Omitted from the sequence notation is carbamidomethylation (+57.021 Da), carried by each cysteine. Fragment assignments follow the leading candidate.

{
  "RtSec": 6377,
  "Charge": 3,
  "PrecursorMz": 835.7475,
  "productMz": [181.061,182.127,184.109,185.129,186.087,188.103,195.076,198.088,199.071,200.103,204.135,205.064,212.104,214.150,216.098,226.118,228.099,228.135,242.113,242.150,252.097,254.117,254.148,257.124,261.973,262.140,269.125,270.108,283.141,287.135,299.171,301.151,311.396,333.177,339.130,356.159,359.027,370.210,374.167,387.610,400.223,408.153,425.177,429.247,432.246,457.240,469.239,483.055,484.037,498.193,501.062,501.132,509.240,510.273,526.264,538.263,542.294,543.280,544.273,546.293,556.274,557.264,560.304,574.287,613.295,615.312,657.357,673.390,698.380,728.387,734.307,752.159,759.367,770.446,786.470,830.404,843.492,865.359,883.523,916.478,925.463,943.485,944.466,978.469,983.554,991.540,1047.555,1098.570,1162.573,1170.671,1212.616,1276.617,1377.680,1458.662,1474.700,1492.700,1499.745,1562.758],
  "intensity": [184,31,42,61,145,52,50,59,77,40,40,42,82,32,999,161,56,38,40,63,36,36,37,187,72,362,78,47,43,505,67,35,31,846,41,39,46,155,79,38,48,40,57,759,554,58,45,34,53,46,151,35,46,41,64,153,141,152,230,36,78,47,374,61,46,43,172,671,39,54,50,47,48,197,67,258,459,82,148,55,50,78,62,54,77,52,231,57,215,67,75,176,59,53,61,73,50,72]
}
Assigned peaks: int(AI) (185.129), int(GQ) (186.087), a2 (188.103), b2-H2O (198.088), b2-NH3 (199.071), int(QA) (200.103), int(GM[Oxidation]) (205.064), b2 (216.098), int(QV) (228.135), int(IQ) (242.150), int(GQA) (257.124), y2 (262.140), b3-H2O (269.125), b3-NH3 (270.108), b3 (287.135), int(LGQ) (299.171), y3 (333.177), b4-H2O (356.159), int(LGQA) (370.210), b4 (374.167), y4 (432.246), y5-H2O (542.294), y5-NH3 (543.280), b6-H2O (556.274), b6-NH3 (557.264), y5 (560.304), b6 (574.287), b7-H2O (613.295), y6 (673.390), b8 (759.367), y7 (786.470), b9 (830.404), y8 (843.492), b10-H2O (925.463), b10 (943.485), y10-CH4SO (983.554), y10 (1047.555), y11 (1162.573), y12-CH4SO (1212.616), y12 (1276.617), y13 (1377.680), b15 (1458.662), y14-NH3 (1474.700), y15 (1562.758)
Possible sequences:
1. SQASSLGQAIANTNDGM[Oxidation]GIIQVADK	99%
PTMs: oxidation on M17
Formula: C102H173N31O40S
Calculated monoisotopic mass: 2504.2177 Da
Explained intensity: 65%
Cleavages seen: 18 of 24
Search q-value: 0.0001
Protein: Flagellin A (flaA, P0A0S1)
Location: 56-80
Measured neutral mass: 2504.221 Da
Order not shown by the fragments: S1-Q2, S5-L6, G7-Q8, A11-N12, G16-M17, D24-K25

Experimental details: Proteins were cut into peptides with trypsin.